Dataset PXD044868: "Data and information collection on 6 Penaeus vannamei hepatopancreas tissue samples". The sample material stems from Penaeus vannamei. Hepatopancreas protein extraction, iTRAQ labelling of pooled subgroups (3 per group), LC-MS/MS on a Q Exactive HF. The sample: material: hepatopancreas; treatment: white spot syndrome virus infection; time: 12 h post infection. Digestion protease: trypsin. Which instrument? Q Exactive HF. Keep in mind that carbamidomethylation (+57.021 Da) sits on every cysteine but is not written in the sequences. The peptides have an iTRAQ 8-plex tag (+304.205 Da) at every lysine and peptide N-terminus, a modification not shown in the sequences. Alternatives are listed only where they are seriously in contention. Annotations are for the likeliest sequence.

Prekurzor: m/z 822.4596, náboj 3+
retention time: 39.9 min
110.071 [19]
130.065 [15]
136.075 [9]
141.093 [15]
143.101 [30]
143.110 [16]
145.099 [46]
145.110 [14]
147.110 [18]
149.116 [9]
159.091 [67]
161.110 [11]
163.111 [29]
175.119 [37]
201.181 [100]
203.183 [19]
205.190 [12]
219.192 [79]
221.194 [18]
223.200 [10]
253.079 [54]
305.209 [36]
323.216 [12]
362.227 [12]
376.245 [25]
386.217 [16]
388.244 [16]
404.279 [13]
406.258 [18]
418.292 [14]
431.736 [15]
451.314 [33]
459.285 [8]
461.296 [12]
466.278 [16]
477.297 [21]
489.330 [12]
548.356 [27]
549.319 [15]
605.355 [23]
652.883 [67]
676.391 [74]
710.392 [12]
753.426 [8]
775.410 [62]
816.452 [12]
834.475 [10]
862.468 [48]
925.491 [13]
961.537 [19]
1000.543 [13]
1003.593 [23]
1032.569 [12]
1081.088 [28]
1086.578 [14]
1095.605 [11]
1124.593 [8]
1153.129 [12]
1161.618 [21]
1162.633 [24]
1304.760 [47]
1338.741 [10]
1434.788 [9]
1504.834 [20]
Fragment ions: 175.119 -> y1 +R, 549.319 -> y4 +QFV, 775.410 -> y6 +PE, 1304.760 -> y8 +PK, 652.883 -> y8 2+, 1504.834 -> y10 +AE, 406.258 -> b1 +T, 477.297 -> b2 +A, 605.355 -> b4 +AG, 676.391 -> b5 +A, 862.468 -> b6 +W, 961.537 -> b7 +V, 1032.569 -> b8 +A, 1161.618 -> b9 +E, 459.285 -> b2-H2O, 834.475 -> a6, 816.452 -> precursor-H2O 3+, 159.091 -> imm. W
Match: TAAGAWVAEPKPEQFVR - 0.99
Mods: only the fixed ones; Calculated mass: 2464.3688 Da; Bonds covered: 11 of 16; From protein: Putative hemocytin (C7M84_019118, A0A3R7P7D5); Species: Penaeus vannamei; Specificity: one end was not made by the enzyme; Order taken from the database: A3-G4, P10-K11, P12-E13, Q14-V16